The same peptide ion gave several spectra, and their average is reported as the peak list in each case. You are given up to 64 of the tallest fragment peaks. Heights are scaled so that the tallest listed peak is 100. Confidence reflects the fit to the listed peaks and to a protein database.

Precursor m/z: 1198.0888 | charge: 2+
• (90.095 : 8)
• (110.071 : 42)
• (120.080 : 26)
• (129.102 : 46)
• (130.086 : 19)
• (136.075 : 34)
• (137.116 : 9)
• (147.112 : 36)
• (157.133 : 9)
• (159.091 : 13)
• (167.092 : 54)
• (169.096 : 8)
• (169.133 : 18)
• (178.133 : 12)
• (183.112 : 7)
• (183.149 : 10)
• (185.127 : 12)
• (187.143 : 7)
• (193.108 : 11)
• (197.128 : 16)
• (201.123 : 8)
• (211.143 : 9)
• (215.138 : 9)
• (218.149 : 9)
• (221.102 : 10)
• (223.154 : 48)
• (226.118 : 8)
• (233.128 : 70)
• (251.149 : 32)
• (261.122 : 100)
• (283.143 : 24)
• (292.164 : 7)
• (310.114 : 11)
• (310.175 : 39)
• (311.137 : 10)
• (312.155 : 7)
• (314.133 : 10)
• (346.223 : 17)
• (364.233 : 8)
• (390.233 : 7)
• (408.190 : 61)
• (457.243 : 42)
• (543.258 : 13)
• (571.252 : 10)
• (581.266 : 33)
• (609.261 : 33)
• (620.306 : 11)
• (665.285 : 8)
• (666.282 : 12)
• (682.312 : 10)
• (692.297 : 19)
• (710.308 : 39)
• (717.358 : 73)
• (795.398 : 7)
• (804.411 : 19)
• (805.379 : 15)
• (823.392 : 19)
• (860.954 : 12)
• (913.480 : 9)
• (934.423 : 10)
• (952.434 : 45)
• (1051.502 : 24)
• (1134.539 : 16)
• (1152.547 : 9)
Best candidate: [Carboxymethyl]-AIDDHTLEVTLSEPVPYFYK - 90%
Molecular formula: C111H163N23O36
Bond coverage: 6 of 19
Protein: Periplasmic oligopeptide-binding protein OppA (oppA, P23843)
Protein positions: 164-183
Protein's organism: Escherichia coli
Order not shown by the fragments: A1-E13, P14-V15
Annotation:
- imm. H, 110.071
- imm. F, 120.080
- y1-H2O, 129.102
- y1-NH3, 130.086
- imm. Y, 136.075
- y1, 147.112
- a2, 215.138
- y2-H2O, 292.164
- y2, 310.175
- int(SEP), 314.133
- int(PYF), 408.190
- y3, 457.243
- int(PYFY), 571.252
- y4, 620.306
- y5, 717.358
- y7, 913.480

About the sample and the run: The sample originates from Escherichia coli. The fragments were produced by HCD.